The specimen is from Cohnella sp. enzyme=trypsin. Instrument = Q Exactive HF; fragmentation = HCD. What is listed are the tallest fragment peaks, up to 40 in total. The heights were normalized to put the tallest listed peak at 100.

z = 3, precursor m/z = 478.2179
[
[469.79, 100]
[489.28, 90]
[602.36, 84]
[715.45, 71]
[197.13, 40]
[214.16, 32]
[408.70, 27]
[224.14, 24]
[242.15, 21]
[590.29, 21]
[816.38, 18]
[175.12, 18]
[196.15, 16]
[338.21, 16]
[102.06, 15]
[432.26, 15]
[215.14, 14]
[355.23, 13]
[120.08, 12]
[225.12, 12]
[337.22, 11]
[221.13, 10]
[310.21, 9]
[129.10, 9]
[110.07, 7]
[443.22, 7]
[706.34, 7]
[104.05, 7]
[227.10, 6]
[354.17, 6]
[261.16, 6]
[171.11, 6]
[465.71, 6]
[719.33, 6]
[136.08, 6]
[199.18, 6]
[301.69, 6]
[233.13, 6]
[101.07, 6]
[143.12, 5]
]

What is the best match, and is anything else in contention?
ELEMNPEFMHR, 99%

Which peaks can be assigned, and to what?
102.06 is a1, 104.05 is Imm-M, 110.07 is Imm-H, 120.08 is Imm-F, 175.12 is y1, 215.14 is a2, 225.12 is b2-H2O, 354.17 is b3-H2O, 408.70 is y6²⁺, 443.22 is y3, 465.71 is y7²⁺, 590.29 is y4, 719.33 is y5, 816.38 is y6

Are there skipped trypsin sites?
The peptide contains none.

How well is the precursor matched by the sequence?
Since the calculated m/z is 478.2164, the error works out to +3.0 ppm.

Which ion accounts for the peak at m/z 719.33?
m/z 719.33 is assigned as y5, that is, the last 5 residues (EFMHR), charge 1+.

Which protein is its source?
Fe-S cluster assembly ATP-binding protein (DFP98_102299, A0A3D9KPG5, Cohnella phaseoli), residues 131 to 141; it is shared, with other genes numbering 1.